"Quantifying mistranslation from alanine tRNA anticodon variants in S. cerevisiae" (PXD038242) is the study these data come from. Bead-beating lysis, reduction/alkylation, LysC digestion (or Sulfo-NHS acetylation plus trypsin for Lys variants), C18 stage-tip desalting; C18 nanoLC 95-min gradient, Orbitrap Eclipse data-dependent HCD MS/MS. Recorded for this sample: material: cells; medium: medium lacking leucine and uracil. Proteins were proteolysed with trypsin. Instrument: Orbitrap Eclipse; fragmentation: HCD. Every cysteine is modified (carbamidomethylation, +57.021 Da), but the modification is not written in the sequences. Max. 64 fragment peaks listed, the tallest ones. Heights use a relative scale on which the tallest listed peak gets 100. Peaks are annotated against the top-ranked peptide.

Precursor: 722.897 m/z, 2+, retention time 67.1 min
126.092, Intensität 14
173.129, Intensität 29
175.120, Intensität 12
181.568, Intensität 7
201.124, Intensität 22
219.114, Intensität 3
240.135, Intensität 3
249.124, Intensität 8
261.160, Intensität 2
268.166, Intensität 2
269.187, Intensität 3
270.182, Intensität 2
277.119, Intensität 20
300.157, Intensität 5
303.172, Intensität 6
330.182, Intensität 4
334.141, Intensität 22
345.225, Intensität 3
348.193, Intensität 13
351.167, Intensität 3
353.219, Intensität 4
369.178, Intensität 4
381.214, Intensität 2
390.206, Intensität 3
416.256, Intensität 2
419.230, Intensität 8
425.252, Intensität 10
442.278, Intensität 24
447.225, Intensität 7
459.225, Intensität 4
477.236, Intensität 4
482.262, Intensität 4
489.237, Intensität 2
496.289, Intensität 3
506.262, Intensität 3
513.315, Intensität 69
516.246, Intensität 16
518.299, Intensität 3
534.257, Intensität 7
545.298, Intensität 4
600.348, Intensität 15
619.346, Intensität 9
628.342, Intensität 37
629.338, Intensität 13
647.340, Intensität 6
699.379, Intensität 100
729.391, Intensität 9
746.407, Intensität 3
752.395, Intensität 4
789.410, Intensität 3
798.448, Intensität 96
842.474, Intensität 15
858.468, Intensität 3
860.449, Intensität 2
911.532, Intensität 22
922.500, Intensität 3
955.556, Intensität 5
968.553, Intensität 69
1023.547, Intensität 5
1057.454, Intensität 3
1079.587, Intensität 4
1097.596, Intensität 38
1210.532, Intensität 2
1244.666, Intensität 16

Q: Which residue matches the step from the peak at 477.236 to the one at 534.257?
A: Here the gap is 57.021, a match for glycine (G) with its residue mass of 57.021.

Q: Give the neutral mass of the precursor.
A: 1443.779 Da; that is (m/z − 1.00728) times 2.

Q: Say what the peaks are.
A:
126.092  immonium K(ac)-NH3
173.129  a2
175.120  y1
201.124  b2
249.124  int(FE-CO)
261.160  int(LF)
268.166  int(PK[Acetyl])
270.182  int(GLV)
277.119  int(FE)
300.157  int(EGL)
330.182  b3-H2O
334.141  int(FEG)
345.225  y2
348.193  b3
425.252  y3-NH3
442.278  y3
447.225  int(LFEG)
459.225  b4-H2O
477.236  b4
496.289  y4-NH3
506.262  a5
513.315  y4
516.246  b5-H2O
534.257  b5
619.346  a6
628.342  y5
647.340  b6
699.379  y6
746.407  b7
798.448  y7
911.532  y8
968.553  y9
1079.587  y10-H2O
1097.596  y10
1244.666  y11

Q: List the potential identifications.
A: SLFEGLVADAPK[Acetyl]R - 99%

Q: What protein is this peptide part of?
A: rRNA biogenesis protein RRP5 (RRP5, Q05022), residues 1639 to 1651.